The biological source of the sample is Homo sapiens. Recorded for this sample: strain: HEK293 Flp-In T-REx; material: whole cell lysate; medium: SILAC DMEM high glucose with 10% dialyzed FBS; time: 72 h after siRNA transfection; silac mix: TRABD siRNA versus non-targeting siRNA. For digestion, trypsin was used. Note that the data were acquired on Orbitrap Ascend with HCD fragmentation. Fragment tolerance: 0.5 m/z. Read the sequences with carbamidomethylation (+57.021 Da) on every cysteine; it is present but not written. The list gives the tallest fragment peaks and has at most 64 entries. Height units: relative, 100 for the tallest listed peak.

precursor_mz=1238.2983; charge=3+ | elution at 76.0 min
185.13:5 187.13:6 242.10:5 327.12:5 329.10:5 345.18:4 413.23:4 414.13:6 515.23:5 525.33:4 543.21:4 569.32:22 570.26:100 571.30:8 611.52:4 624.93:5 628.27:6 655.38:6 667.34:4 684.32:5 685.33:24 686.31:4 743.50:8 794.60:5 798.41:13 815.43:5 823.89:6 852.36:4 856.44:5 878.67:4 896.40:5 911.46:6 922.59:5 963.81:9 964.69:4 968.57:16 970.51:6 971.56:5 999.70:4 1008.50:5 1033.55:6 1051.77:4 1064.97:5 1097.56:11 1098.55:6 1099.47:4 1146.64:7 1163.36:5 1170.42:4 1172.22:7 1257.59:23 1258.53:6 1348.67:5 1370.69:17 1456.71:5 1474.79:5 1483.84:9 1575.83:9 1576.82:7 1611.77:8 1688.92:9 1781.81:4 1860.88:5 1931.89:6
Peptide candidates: {"TLPTLQELHLSDNLLGDAGLQLLCEGLLDPQCR[Label:13C(6)15N(4)]": 0.99}
Theoretical neutral mass: 3711.8840 Da | Precursor mass error: -2.9 ppm | Cleavages seen: 21 of 32 | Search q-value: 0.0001 | Source protein: Ribonuclease inhibitor (RNH1, P13489) | Residues: 111-143 | Order taken from the database: T1-T4, L5-L8, S11-D12, N13-L14, G16-D17, G19-L20, P30-Q31
Fragment matches: y1 = 185.13; y2 = 345.18; y4 = 570.26; y5 = 685.33; y6 = 798.41; y7 = 911.46; y8 = 968.57; y9 = 1097.56; y10 = 1257.59; y11 = 1370.69; y12 = 1483.84; y13 = 1611.77; y15 = 1781.81; b4 = 413.23; b8 = 896.40; b9 = 1033.55; b10 = 1146.64; b12 = 1348.67; b14 = 1575.83; b15 = 1688.92; b17 = 1860.88; b18 = 1931.89; b20^2+ = 1051.77; b22^2+ = 1172.22; y2-18 = 327.12; y5-18 = 667.34; a2 = 187.13; y4 isotope = 571.30; y5 isotope = 686.31; y9 isotope = 1098.55; y10 isotope = 1258.53; b14 isotope = 1576.82